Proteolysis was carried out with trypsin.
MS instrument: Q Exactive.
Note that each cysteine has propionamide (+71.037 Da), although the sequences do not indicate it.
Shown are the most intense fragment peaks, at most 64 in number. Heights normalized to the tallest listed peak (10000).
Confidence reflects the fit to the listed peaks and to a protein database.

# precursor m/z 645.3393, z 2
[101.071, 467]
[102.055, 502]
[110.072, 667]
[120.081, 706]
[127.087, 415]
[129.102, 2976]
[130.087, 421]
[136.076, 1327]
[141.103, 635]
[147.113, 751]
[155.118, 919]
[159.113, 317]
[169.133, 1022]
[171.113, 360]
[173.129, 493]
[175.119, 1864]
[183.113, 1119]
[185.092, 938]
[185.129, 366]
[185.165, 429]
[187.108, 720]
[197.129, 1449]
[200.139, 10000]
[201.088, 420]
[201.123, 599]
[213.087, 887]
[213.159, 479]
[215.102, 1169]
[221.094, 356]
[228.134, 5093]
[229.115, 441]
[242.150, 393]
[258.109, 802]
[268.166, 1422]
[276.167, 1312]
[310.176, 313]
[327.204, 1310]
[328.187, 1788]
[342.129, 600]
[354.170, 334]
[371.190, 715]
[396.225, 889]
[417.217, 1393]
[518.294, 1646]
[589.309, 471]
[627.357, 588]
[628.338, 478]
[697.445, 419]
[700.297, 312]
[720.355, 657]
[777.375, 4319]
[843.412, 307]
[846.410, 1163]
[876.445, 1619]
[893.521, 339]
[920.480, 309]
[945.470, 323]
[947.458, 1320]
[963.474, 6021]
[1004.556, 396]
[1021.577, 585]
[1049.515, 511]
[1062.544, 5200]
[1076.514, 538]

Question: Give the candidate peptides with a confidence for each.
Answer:
* NIVSVGSDIETR, 0.99

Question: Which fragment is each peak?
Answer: 102.055 immonium E, 159.113 internal VS-CO, 175.119 y1, 185.165 internal IV-CO, 187.108 internal VS, 200.139 a2, 213.159 internal IV, 228.134 b2, 276.167 y2, 310.176 b3-NH3, 327.204 b3, 396.225 b4-H2O, 518.294 y4, 720.355 y6, 777.375 y7, 876.445 y8, 945.470 y9-H2O, 963.474 y9, 1062.544 y10

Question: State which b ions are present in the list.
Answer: b2 and b3.

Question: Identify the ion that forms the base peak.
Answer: Identity of m/z 200.139: a2 - the first 2 residues (NI), charge 1+, minus CO.